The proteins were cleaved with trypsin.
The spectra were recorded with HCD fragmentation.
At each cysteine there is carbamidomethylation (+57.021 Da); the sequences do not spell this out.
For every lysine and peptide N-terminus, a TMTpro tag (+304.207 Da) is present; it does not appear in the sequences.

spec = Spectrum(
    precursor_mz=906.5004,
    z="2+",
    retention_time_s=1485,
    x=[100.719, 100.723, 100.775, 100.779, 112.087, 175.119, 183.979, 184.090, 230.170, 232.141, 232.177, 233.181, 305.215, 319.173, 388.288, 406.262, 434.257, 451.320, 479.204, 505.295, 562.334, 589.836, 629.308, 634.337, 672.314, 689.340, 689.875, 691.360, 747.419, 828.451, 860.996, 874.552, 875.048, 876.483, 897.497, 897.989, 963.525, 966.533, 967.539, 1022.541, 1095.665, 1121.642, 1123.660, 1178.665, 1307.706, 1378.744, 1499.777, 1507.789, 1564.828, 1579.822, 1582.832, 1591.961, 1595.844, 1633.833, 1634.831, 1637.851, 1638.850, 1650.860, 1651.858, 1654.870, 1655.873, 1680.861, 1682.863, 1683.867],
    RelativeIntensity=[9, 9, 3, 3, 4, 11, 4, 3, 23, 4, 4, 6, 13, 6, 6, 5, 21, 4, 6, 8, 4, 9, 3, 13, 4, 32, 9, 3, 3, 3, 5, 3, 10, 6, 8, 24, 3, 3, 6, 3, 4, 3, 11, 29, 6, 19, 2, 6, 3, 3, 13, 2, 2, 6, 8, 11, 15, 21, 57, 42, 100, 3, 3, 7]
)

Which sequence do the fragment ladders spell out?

The precursor, m/z 906.5004 with charge state 2+, has neutral mass 1810.986 Da.

y ions read from the C-terminal end; the starting point is water plus a proton (19.018):
y1 175.119: +156.101 = R
y2 232.141: +57.022 = G
y3 319.173: +87.032 = S
y4 479.204: +160.031 = C(+57.02)
y6 689.340: +210.136 = tentatively L/I + P, order unknown
y7 1121.642: +432.302 = K(+304.21)
y8 1178.665: +57.023 = G
y9 1307.706: +129.041 = E
y10 1378.744: +71.038 = A
From the last y ion to the intact peptide (MH+): 433.25 = E with the terminal +304.21

Starting from a proton (1.007), the b series reads from the N-terminus:
b1 434.257: +433.250 = E with the terminal +304.21
b2 505.295: +71.038 = A
b3 634.337: +129.042 = E
b4 691.360: +57.023 = G
b5 1123.660: +432.300 = K(+304.21)

These singly charged ions give only part of the sequence: EAEGK<210.136>CSGR.

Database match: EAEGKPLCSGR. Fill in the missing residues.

Gap 210.136 -> PL (210.137)
Its calculated mass is 1810.986 Da, and the precursor gives 1810.986.

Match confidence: 0.99
Identified fragments: 175.119 y1 | 232.141 y2 | 319.173 y3 | 479.204 y4 | 689.340 y6 | 1121.642 y7 | 1178.665 y8 | 589.836 y8^2 | 1307.706 y9 | 1378.744 y10 | 689.875 y10^2 | 434.257 b1 | 505.295 b2 | 634.337 b3 | 691.360 b4 | 1123.660 b5 | 562.334 b5^2 | 747.419 b8^2 | 672.314 y6-NH3 | 406.262 a1 | 1095.665 a5 | 897.497 p-H2O^2 | 897.989 p-NH3^2 | 112.087 imm. R-NH3 | 305.215 whole tag